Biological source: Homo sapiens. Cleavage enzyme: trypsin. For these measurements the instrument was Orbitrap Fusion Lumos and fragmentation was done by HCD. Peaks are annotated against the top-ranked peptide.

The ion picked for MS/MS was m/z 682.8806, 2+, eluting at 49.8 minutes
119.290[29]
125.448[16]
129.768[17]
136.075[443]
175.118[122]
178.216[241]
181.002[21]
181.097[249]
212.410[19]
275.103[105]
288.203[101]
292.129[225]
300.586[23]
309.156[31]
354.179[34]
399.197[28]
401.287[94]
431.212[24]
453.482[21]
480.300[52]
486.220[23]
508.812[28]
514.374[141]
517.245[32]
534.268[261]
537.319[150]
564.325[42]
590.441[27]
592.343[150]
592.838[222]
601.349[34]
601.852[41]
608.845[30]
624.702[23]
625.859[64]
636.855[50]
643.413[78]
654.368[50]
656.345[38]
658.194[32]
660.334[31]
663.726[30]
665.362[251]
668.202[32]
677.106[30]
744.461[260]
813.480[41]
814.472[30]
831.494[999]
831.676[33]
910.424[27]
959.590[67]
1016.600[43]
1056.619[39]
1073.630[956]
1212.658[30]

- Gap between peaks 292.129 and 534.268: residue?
  Gap: 242.139 | Match: lysine (K) with a diglycine remnant of ubiquitin | Residue mass: 242.138

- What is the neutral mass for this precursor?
  Subtract 1.00728 from the m/z and multiply the result by 2: 1363.747 Da.

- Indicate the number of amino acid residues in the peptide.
  Residue count: 10.

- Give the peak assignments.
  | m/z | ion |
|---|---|
| 175.118 | y(1) +R |
| 288.203 | y(2) +I |
| 401.287 | y(3) +L |
| 514.374 | y(4) +L |
| 643.413 | y(5) +E |
| 744.461 | y(6) +T |
| 831.494 | y(7) +S |
| 1073.630 | y(8) +K[GG] |
| 537.319 | y(8) 2+ |
| 601.349 | y(9) 2+ +Q |
| 292.129 | b(2) +YQ |
| 534.268 | b(3) +K[GG] |
| 813.480 | y(7)-H2O |
| 814.472 | y(7)-NH3 |
| 592.343 | y(9)-H2O 2+ |
| 592.838 | y(9)-NH3 2+ |
| 275.103 | b(2)-NH3 |
| 517.245 | b(3)-NH3 |
| 431.212 | internal STEL |
| 136.075 | imm. Y |
| 601.852 | y(9) 2+ 13C |

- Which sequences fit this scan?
  YQK[GG]STELLIR (99%)